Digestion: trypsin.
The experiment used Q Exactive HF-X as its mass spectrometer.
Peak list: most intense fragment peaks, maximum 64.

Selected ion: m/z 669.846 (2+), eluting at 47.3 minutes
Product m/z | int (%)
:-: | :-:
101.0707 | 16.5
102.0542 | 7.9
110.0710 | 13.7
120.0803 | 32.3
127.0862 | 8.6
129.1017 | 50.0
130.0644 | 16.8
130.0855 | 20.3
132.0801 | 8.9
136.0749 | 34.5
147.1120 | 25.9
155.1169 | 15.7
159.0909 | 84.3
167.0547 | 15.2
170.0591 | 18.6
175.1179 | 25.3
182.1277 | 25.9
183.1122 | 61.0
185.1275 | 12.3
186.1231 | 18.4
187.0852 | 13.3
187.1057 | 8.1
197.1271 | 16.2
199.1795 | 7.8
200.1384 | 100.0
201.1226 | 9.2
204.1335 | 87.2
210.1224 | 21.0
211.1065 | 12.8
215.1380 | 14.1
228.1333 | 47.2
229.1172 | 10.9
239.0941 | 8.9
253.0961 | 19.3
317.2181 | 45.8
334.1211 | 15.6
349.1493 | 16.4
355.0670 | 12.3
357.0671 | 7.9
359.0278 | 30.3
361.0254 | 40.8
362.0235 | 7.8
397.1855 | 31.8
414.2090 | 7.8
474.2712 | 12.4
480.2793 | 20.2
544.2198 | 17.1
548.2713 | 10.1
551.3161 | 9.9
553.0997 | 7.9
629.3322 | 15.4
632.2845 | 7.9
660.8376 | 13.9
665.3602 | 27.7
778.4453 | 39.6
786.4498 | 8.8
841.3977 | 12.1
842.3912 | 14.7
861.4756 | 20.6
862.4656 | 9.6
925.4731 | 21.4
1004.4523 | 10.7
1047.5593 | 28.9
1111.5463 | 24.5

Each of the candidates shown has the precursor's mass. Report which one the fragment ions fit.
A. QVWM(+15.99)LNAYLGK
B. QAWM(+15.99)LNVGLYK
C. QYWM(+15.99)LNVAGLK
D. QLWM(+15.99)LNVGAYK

It's A: QVWM(+15.99)LNAYLGK. Compare the matched b and y ions: 11 for A, 2 for B, 4 for C and 1 for D.

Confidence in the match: 99%
Matched peaks: 101.0707 a1+ | 129.1017 y1-H2O+ | 130.0855 y1-NH3+ | 136.0749 imm. Y | 147.1120 y1+ | 159.0909 imm. W | 186.1231 y2-H2O+ | 187.1057 y2-NH3+ | 200.1384 a2+ | 204.1335 y2+ | 210.1224 b2-H2O+ | 211.1065 b2-NH3+ | 228.1333 b2+ | 317.2181 y3+ | 334.1211 int(WM(+15.99)) | 349.1493 int(NAY) | 397.1855 b3-NH3+ | 414.2090 b3+ | 480.2793 y4+ | 544.2198 b4-NH3+ | 551.3161 y5+ | 660.8376 precursor-H2O++ | 665.3602 y6+ | 778.4453 y7+ | 841.3977 b7-H2O+ | 842.3912 b7-NH3+ | 861.4756 y8-CH4SO+ | 925.4731 y8+ | 1004.4523 b8-H2O+ | 1047.5593 y9-CH4SO+ | 1111.5463 y9+